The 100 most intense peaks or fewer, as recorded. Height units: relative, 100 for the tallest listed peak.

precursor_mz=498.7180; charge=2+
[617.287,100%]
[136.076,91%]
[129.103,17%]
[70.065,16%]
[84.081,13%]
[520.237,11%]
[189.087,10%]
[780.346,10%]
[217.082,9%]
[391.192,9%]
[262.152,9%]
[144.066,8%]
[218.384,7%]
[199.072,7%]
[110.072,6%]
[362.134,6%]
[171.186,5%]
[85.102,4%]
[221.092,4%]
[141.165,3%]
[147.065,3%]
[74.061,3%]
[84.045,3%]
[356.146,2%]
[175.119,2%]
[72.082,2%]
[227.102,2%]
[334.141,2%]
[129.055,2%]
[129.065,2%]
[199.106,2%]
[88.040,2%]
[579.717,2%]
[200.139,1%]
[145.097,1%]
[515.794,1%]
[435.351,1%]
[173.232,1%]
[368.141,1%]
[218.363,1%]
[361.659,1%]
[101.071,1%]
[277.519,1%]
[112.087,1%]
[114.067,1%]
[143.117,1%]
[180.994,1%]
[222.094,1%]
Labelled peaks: {"175.119": "y1", "262.152": "y2", "391.192": "y3", "520.237": "y4", "617.287": "y5", "780.346": "y6", "217.082": "b2", "199.072": "b2-H2O", "362.134": "b3-H2O", "88.040": "a1", "189.087": "a2", "199.106": "int(PE-CO)", "227.102": "int(PE)", "356.146": "int(PEE)", "70.065": "immonium P", "74.061": "immonium T", "84.045": "immonium E-H2O", "112.087": "immonium R-NH3", "136.076": "immonium Y"}
Top candidate: DTYPEESR
ID confidence: 99%
Modifications: none
Share of listed intensity explained: 75%
Bonds covered: 6 of 7
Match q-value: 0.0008
From protein: Zinc finger CCCH domain-containing protein 13 (ZC3H13, Q5T200)
Position in protein: 520-527
Taxon: Homo sapiens
Observed mass: 995.421 Da
Order taken from the database: D1-T2

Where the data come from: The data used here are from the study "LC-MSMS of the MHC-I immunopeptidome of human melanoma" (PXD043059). Biological source: Homo sapiens. Sample details: extract: MHC class I immunoprecipitated peptides. A protease was not used on the sample before the peptides were measured. The mass spectrometer was orbitrap.